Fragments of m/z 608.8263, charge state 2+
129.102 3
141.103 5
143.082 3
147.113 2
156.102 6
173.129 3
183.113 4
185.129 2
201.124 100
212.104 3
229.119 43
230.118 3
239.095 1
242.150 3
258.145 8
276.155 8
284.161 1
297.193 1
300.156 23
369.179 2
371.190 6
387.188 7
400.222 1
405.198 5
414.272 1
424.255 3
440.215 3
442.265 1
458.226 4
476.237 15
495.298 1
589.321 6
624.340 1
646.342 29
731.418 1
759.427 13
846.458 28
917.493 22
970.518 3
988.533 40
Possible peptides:
1. DIAASLGLAEEK - 0.99
Error: +2.8 ppm | Share of listed intensity explained: 90% | Bonds covered: 10 of 11 | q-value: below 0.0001 | Source protein: Probable periplasmic serine endoprotease DegP-like (htrA, P0C114) | Position in protein: 322-333 | Organism: Brucella abortus | Measured neutral mass: 1215.638 Da | Order not fixed by the main ion series: D1-I2
Annotation:
129.102 3 y1-18
141.103 5 none
143.082 3 internal AA
147.113 2 y1
156.102 6 none
173.129 3 none
183.113 4 none
185.129 2 internal IA
201.124 100 a2
212.104 3 none
229.119 43 b2
230.118 3 none
239.095 1 none
242.150 3 internal GLA
258.145 8 y2-18
276.155 8 y2
284.161 1 none
297.193 1 none
300.156 23 b3
369.179 2 none
371.190 6 b4
387.188 7 y3-18
400.222 1 none
405.198 5 y3
414.272 1 none
424.255 3 none
440.215 3 b5-18
442.265 1 none
458.226 4 b5
476.237 15 y4
495.298 1 none
589.321 6 y5
624.340 1 none
646.342 29 y6
731.418 1 none
759.427 13 y7
846.458 28 y8
917.493 22 y9
970.518 3 y10-18
988.533 40 y10

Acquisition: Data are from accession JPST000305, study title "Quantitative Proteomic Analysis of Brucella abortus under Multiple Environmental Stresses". The sample analysed here came from Brucella abortus. Experimental condition: strain: 104-M; material: cells. The proteins underwent trypsin digestion. Measurements were performed with Q Exactive as the instrument.